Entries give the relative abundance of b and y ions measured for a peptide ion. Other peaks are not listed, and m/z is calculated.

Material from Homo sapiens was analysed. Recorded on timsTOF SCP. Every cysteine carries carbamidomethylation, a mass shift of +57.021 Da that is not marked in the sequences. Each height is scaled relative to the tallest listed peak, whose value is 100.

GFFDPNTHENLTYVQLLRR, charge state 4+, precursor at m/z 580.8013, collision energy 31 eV
524.817 79 y8 2+
638.380 79 y10 2+
771.431 84 y12 2+
784.515 24 y6
821.955 100 y13 2+
927.503 33 y15 2+
1159.480 95 b10

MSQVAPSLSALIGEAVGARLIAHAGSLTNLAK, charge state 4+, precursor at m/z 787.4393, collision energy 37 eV
347.138 64 b3
446.207 82 b4
506.283 71 y10 2+
517.244 66 b5
874.499 66 y9
975.050 17 y20 2+
976.535 93 b20 2+
1031.592 100 y21 2+
1082.595 55 y11

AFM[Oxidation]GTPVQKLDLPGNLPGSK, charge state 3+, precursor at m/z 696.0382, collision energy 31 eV
366.148 35 b3
385.214 75 y8 2+
388.219 67 y4
423.170 30 b4
441.756 94 y9 2+
488.750 48 b9 2+
501.303 59 y5
524.217 73 b5
545.292 91 b10 2+
602.805 100 b11 2+
672.367 59 y7
683.888 50 y13 2+
720.339 22 b7
769.420 54 y8
781.949 64 y15 2+
793.406 24 b15 2+
832.473 85 y16 2+
848.397 67 b8
849.948 33 b16 2+
860.983 39 y17 2+
882.504 50 y9
898.474 13 b17 2+
934.501 41 y18 2+
997.531 23 y10
1317.687 42 b12

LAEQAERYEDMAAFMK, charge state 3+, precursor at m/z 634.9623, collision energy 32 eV
278.153 30 y2
314.171 51 b3
425.222 54 y3
442.230 30 b4
496.259 33 y4
545.762 66 b9 2+
567.296 60 y5
603.275 84 b10 2+
631.289 100 y10 2+
695.810 41 y11 2+
698.336 53 y6
704.314 56 b12 2+
731.329 80 y12 2+
739.833 32 b13 2+
795.358 58 y13 2+
813.363 41 y7
813.367 35 b14 2+
859.879 65 y14 2+
895.398 56 y15 2+
1105.469 32 y9
1205.543 28 b10

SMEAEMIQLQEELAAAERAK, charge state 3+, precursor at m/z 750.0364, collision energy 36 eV
219.080 25 b2
348.122 100 b3
374.251 26 y3
419.159 51 b4
479.769 21 y9 2+
503.294 44 y4
548.202 47 b5
574.331 32 y5
608.320 54 y11 2+
645.368 24 y6
664.862 59 y12 2+
679.243 14 b6
716.405 69 y7
728.891 44 y13 2+
785.433 39 y14 2+
792.327 30 b7
829.489 34 y8
850.954 41 y15 2+
915.475 33 y16 2+
950.993 75 y17 2+
958.532 43 y9
1015.515 47 y18 2+
1015.980 22 b18 2+
1087.574 10 y10
1215.633 16 y11
1328.717 3 y12

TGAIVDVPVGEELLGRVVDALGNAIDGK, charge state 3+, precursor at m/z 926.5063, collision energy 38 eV
230.114 29 b3
343.198 100 b4
442.266 42 b5
557.293 26 b6
656.361 56 b7
674.347 21 y7
753.414 27 b8
787.431 23 y8
858.468 31 y9
870.486 41 y17 2+
960.525 31 b19 2+
963.518 36 y19 2+
1013.052 35 y20 2+
1052.586 32 b21 2+
1061.579 43 y21 2+
1111.113 48 y22 2+
1168.626 23 y23 2+
1218.161 29 y24 2+